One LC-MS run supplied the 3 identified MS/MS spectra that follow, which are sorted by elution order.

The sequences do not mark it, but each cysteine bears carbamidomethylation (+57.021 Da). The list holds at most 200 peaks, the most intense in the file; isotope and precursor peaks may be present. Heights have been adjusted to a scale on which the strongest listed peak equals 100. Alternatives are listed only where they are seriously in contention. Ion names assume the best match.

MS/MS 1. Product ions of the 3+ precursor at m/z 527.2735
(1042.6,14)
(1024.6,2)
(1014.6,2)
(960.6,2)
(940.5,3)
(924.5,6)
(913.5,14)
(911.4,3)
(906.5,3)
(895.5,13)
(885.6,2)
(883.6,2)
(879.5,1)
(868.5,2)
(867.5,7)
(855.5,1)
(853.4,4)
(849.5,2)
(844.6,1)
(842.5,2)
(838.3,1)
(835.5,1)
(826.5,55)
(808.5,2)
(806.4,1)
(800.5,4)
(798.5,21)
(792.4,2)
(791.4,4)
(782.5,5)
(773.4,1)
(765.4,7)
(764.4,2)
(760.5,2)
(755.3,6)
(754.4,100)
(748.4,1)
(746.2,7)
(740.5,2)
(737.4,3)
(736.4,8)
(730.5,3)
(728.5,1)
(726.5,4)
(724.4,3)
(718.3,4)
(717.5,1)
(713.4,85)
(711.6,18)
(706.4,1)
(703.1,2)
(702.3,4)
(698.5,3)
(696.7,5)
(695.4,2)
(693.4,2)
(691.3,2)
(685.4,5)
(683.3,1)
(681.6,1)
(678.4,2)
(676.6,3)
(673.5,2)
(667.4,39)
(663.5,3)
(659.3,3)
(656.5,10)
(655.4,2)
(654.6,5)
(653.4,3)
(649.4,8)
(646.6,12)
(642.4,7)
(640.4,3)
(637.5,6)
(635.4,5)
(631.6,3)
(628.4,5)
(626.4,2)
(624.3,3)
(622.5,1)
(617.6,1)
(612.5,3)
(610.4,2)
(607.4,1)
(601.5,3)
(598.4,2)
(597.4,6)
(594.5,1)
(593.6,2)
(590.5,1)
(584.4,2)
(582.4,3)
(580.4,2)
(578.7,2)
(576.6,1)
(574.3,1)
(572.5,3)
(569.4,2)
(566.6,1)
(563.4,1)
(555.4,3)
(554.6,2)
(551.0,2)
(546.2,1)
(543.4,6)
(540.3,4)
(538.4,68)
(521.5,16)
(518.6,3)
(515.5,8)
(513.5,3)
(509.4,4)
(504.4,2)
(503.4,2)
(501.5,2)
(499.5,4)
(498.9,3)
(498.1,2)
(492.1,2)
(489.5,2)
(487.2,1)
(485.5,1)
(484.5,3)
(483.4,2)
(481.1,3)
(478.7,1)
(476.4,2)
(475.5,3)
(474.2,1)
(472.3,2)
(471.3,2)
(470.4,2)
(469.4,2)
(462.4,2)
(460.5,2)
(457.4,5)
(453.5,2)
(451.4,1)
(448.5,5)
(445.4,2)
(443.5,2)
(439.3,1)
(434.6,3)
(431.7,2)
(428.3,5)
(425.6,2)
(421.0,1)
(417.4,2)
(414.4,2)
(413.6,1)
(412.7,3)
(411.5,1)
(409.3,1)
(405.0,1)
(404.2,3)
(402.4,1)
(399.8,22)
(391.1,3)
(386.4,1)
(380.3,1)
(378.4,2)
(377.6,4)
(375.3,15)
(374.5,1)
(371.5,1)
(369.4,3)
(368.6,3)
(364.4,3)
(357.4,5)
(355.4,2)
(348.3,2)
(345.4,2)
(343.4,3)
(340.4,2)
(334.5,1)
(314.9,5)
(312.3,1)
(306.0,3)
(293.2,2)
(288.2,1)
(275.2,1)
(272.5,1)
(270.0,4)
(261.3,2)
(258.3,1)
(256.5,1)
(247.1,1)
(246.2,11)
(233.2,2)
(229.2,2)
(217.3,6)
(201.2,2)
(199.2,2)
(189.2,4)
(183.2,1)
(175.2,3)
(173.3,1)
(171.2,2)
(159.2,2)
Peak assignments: 175.2 [y1], 246.2 [y2], 375.3 [y3], 538.4 [y4], 667.4 [y5], 754.4 [y6], 867.5 [y7], 924.5 [y8], 711.6 [y12^2+], 428.3 [b4], 543.4 [b5], 656.5 [b6], 713.4 [b7], 826.5 [b8], 913.5 [b9], 1042.6 [b10], 649.4 [y5-H2O], 736.4 [y6-H2O], 895.5 [b9-H2O], 798.5 [a8], 521.5 [parent-H2O^3+], 755.3 [y6 isotope], 868.5 [y7 isotope]
Match: ASLRDLGLSEYEAR 99%
Modified residues: none; Molecular formula: C67H110N20O24; Cleavages seen: 11 of 13; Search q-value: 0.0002; Order not fixed by the main ion series: A1-S2, L3-R4

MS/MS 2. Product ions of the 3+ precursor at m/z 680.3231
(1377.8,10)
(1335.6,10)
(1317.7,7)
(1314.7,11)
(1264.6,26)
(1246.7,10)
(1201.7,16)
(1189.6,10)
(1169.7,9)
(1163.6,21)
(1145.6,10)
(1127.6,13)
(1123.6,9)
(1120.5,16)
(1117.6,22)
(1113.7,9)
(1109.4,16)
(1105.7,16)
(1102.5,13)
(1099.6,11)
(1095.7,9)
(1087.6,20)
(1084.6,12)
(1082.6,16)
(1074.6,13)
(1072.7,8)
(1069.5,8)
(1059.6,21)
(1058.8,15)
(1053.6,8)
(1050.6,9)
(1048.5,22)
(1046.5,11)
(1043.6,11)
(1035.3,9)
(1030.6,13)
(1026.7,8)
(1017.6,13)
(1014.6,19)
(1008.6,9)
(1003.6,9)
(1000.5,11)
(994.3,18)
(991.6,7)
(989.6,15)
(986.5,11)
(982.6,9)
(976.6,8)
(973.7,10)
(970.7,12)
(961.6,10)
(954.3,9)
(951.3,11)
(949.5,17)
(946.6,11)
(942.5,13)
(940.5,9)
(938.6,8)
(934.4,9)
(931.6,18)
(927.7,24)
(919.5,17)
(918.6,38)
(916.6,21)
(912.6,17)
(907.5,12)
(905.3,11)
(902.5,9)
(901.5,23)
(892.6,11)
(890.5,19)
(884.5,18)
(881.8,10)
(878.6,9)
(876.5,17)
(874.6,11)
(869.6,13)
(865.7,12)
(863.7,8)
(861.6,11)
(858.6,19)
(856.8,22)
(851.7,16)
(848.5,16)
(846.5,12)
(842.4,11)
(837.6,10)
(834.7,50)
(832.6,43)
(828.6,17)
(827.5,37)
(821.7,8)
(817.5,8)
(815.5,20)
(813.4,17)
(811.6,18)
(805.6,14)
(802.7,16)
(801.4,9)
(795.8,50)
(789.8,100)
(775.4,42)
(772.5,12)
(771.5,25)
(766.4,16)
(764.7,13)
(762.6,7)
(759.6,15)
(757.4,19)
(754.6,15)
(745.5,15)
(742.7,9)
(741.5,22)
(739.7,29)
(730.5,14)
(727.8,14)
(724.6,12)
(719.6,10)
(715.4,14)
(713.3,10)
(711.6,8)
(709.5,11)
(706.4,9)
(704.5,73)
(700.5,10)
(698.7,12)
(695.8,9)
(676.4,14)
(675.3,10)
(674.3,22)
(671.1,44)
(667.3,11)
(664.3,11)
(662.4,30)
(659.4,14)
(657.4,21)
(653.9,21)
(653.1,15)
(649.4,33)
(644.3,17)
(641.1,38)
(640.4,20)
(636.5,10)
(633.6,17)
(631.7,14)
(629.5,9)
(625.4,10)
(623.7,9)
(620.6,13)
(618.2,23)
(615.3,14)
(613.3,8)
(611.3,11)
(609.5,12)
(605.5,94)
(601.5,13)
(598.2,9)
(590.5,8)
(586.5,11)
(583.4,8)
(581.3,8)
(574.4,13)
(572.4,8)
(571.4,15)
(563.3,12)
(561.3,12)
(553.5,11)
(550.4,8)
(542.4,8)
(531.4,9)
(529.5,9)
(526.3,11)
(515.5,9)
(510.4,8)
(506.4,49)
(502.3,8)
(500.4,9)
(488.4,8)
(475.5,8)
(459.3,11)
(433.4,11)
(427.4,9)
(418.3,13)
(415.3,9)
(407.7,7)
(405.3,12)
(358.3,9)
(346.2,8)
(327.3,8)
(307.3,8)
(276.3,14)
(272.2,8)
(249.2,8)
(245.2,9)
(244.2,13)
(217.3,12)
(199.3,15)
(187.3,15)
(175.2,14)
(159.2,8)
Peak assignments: 276.3 [y2], 405.3 [y3], 506.4 [y4], 605.5 [y5], 704.5 [y6], 832.6 [y7], 919.5 [y8], 1163.6 [y10], 1264.6 [y11], 1377.8 [y12], 811.6 [y14^2+], 976.6 [y17^2+], 418.3 [b4], 662.4 [b6], 775.4 [b7], 876.5 [b8], 991.6 [b9], 1120.5 [b10], 1335.6 [b12], 488.4 [y4-H2O], 815.5 [y7-NH3], 272.2 [b3-H2O], 644.3 [b6-H2O], 757.4 [b7-H2O], 1317.7 [b12-H2O], 175.2 [y1 or b2]
Match: SSDQPFITDESQVVTETR 99%
Modified residues: none; Molecular formula: C85H135N23O35; Cleavages seen: 13 of 17; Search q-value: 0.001; Order not fixed by the main ion series: S2-Q4, P5-F6, T17-R18

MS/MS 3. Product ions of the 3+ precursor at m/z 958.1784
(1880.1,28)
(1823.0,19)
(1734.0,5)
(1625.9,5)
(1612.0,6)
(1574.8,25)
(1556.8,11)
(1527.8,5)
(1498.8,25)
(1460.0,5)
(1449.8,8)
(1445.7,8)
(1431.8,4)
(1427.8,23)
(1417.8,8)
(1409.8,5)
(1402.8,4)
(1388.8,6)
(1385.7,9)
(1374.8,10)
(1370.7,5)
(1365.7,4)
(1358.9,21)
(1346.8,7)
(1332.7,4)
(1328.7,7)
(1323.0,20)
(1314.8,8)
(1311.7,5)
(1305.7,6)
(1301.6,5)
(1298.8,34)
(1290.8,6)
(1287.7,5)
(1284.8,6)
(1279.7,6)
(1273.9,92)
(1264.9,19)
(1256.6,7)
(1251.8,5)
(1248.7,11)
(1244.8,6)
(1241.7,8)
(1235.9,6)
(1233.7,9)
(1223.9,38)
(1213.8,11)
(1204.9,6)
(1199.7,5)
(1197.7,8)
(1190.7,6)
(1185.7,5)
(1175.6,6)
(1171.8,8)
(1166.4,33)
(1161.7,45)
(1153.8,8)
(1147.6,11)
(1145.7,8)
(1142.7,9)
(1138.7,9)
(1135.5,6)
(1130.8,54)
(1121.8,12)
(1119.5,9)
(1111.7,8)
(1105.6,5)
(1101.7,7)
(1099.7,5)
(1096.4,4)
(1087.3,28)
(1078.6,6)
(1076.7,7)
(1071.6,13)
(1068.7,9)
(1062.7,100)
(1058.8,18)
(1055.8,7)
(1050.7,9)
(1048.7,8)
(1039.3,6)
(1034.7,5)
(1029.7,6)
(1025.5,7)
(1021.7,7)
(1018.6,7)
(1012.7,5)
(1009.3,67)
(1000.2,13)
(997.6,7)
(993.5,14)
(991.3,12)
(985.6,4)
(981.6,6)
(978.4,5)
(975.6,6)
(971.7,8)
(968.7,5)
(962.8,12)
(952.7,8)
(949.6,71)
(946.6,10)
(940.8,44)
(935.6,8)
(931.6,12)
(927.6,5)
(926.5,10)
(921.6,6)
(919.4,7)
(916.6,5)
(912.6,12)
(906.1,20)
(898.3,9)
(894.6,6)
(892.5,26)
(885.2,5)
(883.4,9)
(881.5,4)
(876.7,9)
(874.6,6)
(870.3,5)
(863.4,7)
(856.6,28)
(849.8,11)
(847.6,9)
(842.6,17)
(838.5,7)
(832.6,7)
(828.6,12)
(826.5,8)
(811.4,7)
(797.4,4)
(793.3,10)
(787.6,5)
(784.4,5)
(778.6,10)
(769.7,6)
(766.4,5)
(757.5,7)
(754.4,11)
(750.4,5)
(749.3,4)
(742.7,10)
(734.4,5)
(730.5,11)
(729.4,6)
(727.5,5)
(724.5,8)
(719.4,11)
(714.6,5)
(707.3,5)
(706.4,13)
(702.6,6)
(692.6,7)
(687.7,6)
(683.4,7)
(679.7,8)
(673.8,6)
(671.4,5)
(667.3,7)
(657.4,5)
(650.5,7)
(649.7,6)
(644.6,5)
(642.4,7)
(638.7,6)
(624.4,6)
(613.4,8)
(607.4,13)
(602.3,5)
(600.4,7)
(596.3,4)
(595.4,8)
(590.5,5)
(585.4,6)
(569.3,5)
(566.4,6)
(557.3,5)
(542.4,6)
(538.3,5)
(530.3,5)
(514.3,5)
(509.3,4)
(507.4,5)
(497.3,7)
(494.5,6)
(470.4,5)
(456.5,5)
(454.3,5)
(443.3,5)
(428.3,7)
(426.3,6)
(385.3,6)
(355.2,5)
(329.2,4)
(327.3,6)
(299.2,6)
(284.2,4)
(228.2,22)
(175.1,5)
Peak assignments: 175.1 [y1], 607.4 [y5], 706.4 [y6], 892.5 [y7], 949.6 [y8], 1062.7 [y9], 1161.7 [y10], 1298.8 [y11], 1427.8 [y12], 1498.8 [y13], 1612.0 [y14], 1823.0 [y16], 1880.1 [y17], 940.8 [y17^2+], 1009.3 [y18^2+], 1058.8 [y19^2+], 1087.3 [y20^2+], 1130.8 [y21^2+], 754.4 [y21^3+], 1166.4 [y22^2+], 1273.9 [y24^2+], 849.8 [y24^3+], 1358.9 [y26^2+], 228.2 [b3], 327.3 [b4], 428.3 [b5], 542.4 [b6], 613.4 [b7], 757.5 [b9], 993.5 [b11], 1050.7 [b12], 1147.6 [b13], 1374.8 [b15], 1445.7 [b16], 1574.8 [b17], 906.1 [b19^2+], 962.8 [b20^2+], 991.3 [b21^2+], 874.6 [y7-H2O], 1409.8 [y12-H2O], 1000.2 [y18-H2O^2+], 1121.8 [y21-H2O^2+], 1264.9 [y24-H2O^2+], 595.4 [b7-H2O], 838.5 [b10-H2O], 975.6 [b11-H2O], 1556.8 [b17-H2O], 847.6 [b18-H2O^2+], 856.6 [b18^2+ or b10], 876.7 [b26^3+ or y25-H2O^3+], 931.6 [y17-H2O^2+ or y8-H2O], 707.3 [y6 isotope]
Match: GVAVTNASGVHGPNIAEHVLGWVLTFAR 99%
Modified residues: none; Molecular formula: C130H202N38O36; Cleavages seen: 23 of 27; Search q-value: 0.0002; Order not fixed by the main ion series: G1-V2, L24-A27

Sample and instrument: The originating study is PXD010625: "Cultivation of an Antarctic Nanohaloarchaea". The study cultivates the Antarctic nanohaloarchaeon Candidatus Nanohaloarchaeum antarcticus and shows it depends on the haloarchaeal host Halorubrum lacusprofundi. Proteomics of an enrichment co-culture rich in the nanohaloarchaeon assessed its metabolic pathways and the very large SPEARE protein. Protein from one culture was separated by gel electrophoresis into molecular-weight slices, and each slice was analysed. Cell pellet bead-beaten in RIPA buffer; proteins separated on 3-8% Tris-acetate gel, silver-stained, sliced by size range, reduced, alkylated, trypsin-digested in gel; nanoLC-MS/MS on Orbitrap Fusion Lumos. The protease used was trypsin. Measured on Orbitrap Fusion Lumos. The fragment scans are low resolution (about ±0.5 m/z).